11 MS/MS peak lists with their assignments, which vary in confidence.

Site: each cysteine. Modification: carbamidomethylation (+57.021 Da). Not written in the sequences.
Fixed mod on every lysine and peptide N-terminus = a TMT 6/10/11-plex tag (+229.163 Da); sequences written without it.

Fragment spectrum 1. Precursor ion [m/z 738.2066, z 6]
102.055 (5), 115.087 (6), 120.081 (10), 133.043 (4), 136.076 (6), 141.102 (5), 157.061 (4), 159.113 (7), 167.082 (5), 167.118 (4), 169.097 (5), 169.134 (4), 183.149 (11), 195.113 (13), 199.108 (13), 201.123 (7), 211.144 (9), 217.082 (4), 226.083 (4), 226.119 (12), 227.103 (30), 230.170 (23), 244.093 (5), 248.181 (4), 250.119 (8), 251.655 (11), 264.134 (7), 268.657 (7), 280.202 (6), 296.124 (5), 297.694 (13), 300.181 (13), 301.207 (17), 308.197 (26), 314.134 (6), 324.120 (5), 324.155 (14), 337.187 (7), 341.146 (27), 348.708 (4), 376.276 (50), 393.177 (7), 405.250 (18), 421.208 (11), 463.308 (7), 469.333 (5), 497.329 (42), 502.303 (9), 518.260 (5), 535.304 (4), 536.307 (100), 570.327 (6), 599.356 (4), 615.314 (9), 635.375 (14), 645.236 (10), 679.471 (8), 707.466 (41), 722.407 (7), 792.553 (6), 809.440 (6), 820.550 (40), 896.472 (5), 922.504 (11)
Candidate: no confident match

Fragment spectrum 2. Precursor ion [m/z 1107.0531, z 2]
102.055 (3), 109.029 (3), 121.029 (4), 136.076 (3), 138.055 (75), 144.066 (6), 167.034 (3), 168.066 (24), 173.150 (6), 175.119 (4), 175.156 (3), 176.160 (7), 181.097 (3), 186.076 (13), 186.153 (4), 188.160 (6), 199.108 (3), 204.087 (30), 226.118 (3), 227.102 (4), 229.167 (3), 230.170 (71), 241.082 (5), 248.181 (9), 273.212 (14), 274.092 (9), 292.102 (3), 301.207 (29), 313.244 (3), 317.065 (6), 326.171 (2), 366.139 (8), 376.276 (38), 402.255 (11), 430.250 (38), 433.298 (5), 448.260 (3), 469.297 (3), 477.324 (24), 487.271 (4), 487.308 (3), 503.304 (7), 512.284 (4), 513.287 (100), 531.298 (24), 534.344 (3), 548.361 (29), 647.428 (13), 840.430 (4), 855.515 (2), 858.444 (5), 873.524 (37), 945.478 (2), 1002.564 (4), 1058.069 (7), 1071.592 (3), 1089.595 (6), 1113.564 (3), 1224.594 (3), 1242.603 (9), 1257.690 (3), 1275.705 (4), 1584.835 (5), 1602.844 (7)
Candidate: AETPTES[+79.9663]VSEPEVATK (45%); or AETPTESVS[+79.9663]EPEVATK (30%); or AET[+79.9663]PTESVSEPEVATK (15%); or AETPT[+79.9663]ESVSEPEVATK (10%)
Annotation (first sequence): 102.055 (imm(E)), 181.097 (TP-H2O internal), 199.108 (TP internal), 227.102 (EP internal), 230.170 (whole tag), 273.212 (a1), 301.207 (b1), 326.171 (PEV internal), 376.276 (y1), 402.255 (a2), 430.250 (b2), 477.324 (y2), 503.304 (a3), 513.287 (b3-H2O), 531.298 (b3), 548.361 (y3), 647.428 (y4), 840.430 (b6-H2O), 855.515 (y6-H2O), 858.444 (b6), 873.524 (y6), 1002.564 (y7), 1058.069 (precursor-H3PO4^2+), 1071.592 (y8-H2O), 1089.595 (y8), 1113.564 (b9-H3PO4), 1242.603 (b10-H3PO4), 1257.690 (y10-H3PO4), 1584.835 (y13-H3PO4)

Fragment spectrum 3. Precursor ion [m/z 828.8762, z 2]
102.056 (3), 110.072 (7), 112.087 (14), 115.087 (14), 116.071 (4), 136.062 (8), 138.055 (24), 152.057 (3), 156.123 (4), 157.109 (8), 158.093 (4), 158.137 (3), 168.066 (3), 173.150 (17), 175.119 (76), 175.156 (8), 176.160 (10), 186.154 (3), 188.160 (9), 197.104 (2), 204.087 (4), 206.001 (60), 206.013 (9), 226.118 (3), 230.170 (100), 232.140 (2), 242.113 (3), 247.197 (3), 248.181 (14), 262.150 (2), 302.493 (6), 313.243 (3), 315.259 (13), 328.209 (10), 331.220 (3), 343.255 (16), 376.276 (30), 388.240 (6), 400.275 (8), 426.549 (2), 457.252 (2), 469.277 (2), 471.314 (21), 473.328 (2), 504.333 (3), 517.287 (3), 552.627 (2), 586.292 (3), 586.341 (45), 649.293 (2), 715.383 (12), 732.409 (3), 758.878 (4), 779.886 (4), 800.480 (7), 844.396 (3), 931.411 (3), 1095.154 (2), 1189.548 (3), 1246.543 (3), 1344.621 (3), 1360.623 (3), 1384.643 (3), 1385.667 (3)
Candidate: LGADES[+79.9663]EEEGRR (99%)
Mods: phosphorylation on S6 | Formula: C60[13C]4H107N19[15N]O29P | Intensity explained: 51%
Annotation: 102.056 (imm(E)), 112.087 (imm(R-NH3)), 157.109 (y1-H2O), 158.093 (y1-NH3), 175.119 (y1), 230.170 (whole tag), 315.259 (a1), 331.220 (y2), 343.255 (b1), 388.240 (y3), 400.275 (b2), 471.314 (b3), 517.287 (y4), 586.341 (b4), 715.383 (b5), 779.886 (precursor-H3PO4^2+), 844.396 (y7-H3PO4)

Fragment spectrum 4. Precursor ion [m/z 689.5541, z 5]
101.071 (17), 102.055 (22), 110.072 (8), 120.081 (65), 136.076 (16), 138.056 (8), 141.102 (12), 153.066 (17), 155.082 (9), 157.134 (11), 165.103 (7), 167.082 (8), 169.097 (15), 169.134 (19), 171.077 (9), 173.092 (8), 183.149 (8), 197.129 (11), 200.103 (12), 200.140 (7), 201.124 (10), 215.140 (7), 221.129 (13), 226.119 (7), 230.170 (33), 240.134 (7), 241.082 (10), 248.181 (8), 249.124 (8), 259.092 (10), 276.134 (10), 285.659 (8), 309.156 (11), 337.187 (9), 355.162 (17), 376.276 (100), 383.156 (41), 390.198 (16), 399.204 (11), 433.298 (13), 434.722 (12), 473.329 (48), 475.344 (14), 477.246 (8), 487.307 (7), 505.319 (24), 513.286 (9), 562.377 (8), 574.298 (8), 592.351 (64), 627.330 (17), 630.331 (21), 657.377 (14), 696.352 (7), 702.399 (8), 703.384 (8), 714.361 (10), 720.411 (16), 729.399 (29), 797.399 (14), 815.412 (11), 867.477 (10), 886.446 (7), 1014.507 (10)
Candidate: not identified

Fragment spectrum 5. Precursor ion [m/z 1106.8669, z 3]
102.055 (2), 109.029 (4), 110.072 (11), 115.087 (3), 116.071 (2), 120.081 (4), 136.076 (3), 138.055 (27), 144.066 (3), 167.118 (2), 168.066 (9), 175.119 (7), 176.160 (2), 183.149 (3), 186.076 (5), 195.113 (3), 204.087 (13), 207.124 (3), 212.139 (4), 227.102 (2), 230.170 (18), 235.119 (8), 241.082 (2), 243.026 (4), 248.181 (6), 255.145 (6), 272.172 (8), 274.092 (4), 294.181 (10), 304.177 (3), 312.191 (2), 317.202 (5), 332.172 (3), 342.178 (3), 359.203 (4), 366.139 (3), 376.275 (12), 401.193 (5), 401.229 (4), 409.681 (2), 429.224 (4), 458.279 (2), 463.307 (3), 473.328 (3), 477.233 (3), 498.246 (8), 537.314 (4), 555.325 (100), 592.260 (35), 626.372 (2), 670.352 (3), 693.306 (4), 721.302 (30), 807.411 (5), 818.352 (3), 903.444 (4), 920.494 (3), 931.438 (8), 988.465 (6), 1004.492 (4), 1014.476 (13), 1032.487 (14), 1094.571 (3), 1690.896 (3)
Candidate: no confident match

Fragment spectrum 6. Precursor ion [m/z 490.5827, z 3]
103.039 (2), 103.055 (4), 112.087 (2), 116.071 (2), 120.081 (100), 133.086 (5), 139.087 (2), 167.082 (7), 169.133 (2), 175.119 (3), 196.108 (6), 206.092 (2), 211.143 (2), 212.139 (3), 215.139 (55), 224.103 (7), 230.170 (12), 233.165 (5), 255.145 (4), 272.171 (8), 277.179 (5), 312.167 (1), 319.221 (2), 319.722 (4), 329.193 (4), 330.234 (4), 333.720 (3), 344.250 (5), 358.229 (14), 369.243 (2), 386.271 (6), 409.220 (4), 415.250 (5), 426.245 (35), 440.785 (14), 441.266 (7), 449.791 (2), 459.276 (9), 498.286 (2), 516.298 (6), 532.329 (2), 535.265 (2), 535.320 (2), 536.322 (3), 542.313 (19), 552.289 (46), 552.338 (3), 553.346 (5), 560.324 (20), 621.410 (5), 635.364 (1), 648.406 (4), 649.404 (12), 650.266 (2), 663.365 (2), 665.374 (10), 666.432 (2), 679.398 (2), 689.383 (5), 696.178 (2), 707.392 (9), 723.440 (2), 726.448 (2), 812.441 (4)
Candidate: QTTFLGS[+79.9663]PGPR (99%)
Mods: phosphorylation on S7 | Formula: C59[13C]4H102N16[15N]O21P | Intensity explained: 61%
Annotation: 112.087 (imm(R-NH3)), 120.081 (imm(F)), 175.119 (y1), 230.170 (whole tag), 255.145 (y2-NH3), 272.171 (y2), 312.167 (y3-NH3), 329.193 (y3), 330.234 (a1), 358.229 (b1), 409.220 (y4-NH3), 426.245 (y4), 441.266 (b2-H2O), 459.276 (b2), 532.329 (a3), 542.313 (b3-H2O), 552.289 (y6-H3PO4), 560.324 (b3), 650.266 (y6), 665.374 (y7-H3PO4), 679.398 (a4), 689.383 (b4-H2O), 707.392 (b4), 812.441 (y8-H3PO4)

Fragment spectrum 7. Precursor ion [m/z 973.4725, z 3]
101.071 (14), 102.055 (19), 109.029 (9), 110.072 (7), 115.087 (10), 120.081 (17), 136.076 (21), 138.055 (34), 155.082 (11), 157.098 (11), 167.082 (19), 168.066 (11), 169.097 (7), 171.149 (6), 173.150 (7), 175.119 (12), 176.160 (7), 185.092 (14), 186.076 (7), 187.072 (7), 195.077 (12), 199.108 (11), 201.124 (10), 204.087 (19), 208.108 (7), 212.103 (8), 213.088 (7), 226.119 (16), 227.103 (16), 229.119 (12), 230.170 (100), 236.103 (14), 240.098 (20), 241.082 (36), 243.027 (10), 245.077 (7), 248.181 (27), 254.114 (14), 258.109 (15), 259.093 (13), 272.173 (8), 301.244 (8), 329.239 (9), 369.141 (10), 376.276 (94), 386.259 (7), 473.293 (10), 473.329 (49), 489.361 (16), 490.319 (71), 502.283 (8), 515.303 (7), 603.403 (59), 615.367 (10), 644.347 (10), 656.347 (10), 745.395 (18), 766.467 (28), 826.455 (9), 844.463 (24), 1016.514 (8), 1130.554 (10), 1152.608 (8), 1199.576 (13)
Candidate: VGEETVGDNS[+79.9663]PSSVVEEQYLNK (85%); or VGEETVGDNSPSS[+79.9663]VVEEQYLNK (5%); or VGEETVGDNSPS[+79.9663]SVVEEQYLNK (5%)
Mods: phosphorylation on S10 | Formula: C116[13C]8H199N28[15N]2O48P | Intensity explained: 49%
Annotation (first sequence): 101.071 (imm(Q)), 102.055 (imm(E)), 136.076 (imm(Y)), 230.170 (whole tag), 301.244 (a1), 329.239 (b1), 376.276 (y1), 386.259 (b2), 473.293 (y2-NH3), 490.319 (y2), 515.303 (b3), 603.403 (y3), 644.347 (b4), 745.395 (b5), 766.467 (y4), 826.455 (b6-H2O), 844.463 (b6), 1016.514 (b8), 1130.554 (b9), 1152.608 (y7), 1199.576 (b10-H3PO4)

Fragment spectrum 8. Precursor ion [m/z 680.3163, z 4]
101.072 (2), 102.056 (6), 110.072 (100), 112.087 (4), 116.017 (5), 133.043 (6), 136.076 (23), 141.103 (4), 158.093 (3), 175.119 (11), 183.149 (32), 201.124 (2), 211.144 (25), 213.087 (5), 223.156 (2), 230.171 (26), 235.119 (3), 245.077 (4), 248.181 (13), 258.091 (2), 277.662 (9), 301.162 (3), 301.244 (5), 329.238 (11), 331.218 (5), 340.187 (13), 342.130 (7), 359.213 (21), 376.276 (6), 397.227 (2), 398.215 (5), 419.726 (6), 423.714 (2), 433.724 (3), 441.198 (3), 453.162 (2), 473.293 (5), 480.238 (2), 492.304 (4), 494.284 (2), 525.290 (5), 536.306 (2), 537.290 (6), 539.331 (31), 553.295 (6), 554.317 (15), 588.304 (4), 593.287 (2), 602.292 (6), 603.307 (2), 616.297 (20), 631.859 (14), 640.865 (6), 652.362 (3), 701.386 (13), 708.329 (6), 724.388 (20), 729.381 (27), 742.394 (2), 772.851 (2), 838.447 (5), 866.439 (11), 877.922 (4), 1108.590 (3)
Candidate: EPCLHPLEPDEVEYEPRGS[+79.9663]R (99%)
Mods: phosphorylation on S19 | Formula: C111[13C]4H178N30[15N]O41PS | Intensity explained: 70%
Annotation: 102.056 (imm(E)), 110.072 (imm(H)), 112.087 (imm(R-NH3)), 133.043 (imm(C(cam))), 136.076 (imm(Y)), 158.093 (y1-NH3), 175.119 (y1), 183.149 (PL-CO internal), 211.144 (PL internal), 213.087 (PD internal), 230.171 (whole tag), 235.119 (HP internal), 245.077 (DE internal), 258.091 (PC internal), 277.662 (y5-H3PO4^2+), 301.162 (y3-H3PO4), 331.218 (a1), 340.187 (PLE internal), 342.130 (EPD internal), 359.213 (b1), 423.714 (y7-H3PO4^2+), 433.724 (b5^2+), 441.198 (PDEV internal), 554.317 (y5-H3PO4), 588.304 (a3), 602.292 (y10-H3PO4^2+), 616.297 (b3), 701.386 (a4), 708.329 (y12-H3PO4^2+), 729.381 (b4), 772.851 (y13-H3PO4^2+), 838.447 (a5), 866.439 (b5), 877.922 (y15-H3PO4^2+)

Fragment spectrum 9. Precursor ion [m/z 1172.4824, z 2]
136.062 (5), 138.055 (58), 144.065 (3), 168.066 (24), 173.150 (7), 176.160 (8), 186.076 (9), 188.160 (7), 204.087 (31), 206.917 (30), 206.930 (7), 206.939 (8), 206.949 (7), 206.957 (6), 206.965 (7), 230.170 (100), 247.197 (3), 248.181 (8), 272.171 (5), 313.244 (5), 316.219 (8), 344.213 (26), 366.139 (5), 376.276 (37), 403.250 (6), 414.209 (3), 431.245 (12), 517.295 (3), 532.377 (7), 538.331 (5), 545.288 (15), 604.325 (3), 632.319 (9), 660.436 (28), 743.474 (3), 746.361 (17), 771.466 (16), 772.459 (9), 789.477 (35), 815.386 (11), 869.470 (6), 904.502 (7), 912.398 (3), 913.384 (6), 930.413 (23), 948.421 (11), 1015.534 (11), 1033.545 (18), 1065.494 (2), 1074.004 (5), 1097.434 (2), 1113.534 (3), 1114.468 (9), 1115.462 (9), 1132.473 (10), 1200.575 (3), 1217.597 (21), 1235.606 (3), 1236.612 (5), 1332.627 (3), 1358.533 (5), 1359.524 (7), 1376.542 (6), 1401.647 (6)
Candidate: NSNSNS[+79.9663]DS[+79.9663]DEDEQRK picked at isotope +1 (98%)
Mods: phosphorylation on S6 and phosphorylation on S8 | Formula: C79[13C]8H143N25[15N]2O44P2 | Intensity explained: 55%
Annotation: 230.170 (whole tag), 316.219 (a1), 344.213 (b1), 376.276 (y1), 403.250 (a2), 414.209 (EQR internal), 431.245 (b2), 517.295 (a3), 532.377 (y2), 545.288 (b3), 604.325 (a4), 632.319 (b4), 660.436 (y3), 746.361 (b5), 771.466 (y4-H2O), 772.459 (y4-H2O iso1), 789.477 (y4), 815.386 (b6-H3PO4), 904.502 (y5), 930.413 (b7-H3PO4), 1015.534 (y6-H2O), 1033.545 (y6), 1217.597 (y8-H3PO4), 1332.627 (y9-H3PO4)

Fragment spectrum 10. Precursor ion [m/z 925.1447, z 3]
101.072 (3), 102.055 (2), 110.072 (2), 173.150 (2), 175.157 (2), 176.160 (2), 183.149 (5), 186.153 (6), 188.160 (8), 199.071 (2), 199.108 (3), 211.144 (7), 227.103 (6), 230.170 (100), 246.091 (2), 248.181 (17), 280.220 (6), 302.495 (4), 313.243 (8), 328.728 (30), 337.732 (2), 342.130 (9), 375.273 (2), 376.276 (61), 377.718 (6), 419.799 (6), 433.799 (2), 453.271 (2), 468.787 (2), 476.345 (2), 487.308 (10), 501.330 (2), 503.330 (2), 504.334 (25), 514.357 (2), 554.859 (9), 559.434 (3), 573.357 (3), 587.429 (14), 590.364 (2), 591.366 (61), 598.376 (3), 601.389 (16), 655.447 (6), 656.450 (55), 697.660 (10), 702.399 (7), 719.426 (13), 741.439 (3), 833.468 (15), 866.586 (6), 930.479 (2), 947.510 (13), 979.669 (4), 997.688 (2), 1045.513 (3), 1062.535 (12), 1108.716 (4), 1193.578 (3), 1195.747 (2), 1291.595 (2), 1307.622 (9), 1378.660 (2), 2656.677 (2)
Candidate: unidentified

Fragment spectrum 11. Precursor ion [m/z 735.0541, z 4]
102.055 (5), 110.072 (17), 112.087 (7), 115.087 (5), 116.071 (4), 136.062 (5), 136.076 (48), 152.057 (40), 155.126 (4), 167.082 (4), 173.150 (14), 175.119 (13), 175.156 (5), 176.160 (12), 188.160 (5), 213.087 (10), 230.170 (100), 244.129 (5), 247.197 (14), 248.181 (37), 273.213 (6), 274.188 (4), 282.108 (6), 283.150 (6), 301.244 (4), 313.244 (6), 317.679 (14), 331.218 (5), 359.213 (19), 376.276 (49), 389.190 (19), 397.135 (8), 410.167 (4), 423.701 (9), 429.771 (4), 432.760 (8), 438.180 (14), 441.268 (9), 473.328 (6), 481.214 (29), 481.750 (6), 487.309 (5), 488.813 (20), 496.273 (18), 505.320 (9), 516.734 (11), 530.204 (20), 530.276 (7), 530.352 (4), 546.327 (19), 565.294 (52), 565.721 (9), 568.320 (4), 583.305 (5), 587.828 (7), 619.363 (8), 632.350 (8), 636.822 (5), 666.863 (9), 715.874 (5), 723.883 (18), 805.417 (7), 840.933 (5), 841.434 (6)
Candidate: not identified

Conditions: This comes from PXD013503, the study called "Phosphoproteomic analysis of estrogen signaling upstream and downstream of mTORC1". Sample source (organism): Homo sapiens. Cells digested with trypsin, TMT-labelled, phosphopeptide-enriched and fractionated; LC-MS/MS on a Q Exactive. Instrument | Q Exactive.